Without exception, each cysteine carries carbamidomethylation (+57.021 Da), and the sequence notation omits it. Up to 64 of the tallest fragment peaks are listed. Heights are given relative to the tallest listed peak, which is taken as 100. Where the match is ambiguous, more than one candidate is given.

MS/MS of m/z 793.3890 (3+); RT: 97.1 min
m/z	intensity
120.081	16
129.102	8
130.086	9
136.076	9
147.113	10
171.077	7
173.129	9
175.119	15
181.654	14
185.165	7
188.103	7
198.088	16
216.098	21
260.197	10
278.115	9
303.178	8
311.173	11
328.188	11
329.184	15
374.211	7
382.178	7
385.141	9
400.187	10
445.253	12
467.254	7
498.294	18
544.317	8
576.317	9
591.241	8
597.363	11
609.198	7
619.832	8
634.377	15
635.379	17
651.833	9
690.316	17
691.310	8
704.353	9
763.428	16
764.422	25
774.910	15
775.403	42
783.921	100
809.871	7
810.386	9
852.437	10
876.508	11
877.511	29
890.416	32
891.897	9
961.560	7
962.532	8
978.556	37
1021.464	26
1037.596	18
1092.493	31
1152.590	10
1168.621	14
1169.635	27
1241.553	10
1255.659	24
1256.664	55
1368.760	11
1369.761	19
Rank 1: VDIVAVYPGSDAVAMDACVAAGAR [confident]
Monoisotopic mass: 2377.1406 Da
Intensity explained: 20%
Bonds covered: 13 of 23
Protein match: L-asparaginase (ansA, P9WPX5)
Residues: 200-223
Taxon: Mycobacterium tuberculosis
Precursor neutral mass: 2377.145 Da
Stretches of unproven order: V1-I3, V4-A5, P8-V13, D16-A17, G22-A23
Marked peaks: imm(Y) at 136.08, y1+ at 175.12, y3+ at 303.18, b3+ at 328.19, y4+ at 374.21, y5+ at 445.25, b5+ at 498.29, y6+ at 544.32, b6+ at 597.36, y7+ at 704.35, y17++ at 809.87, y9+ at 890.42, y10+ at 1021.46, y11+ at 1092.49

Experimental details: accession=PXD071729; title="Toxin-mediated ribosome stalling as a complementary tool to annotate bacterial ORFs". The sample was taken from Mycobacterium tuberculosis H37Rv. The proteins underwent trypsin digestion. Data were collected on Orbitrap Eclipse.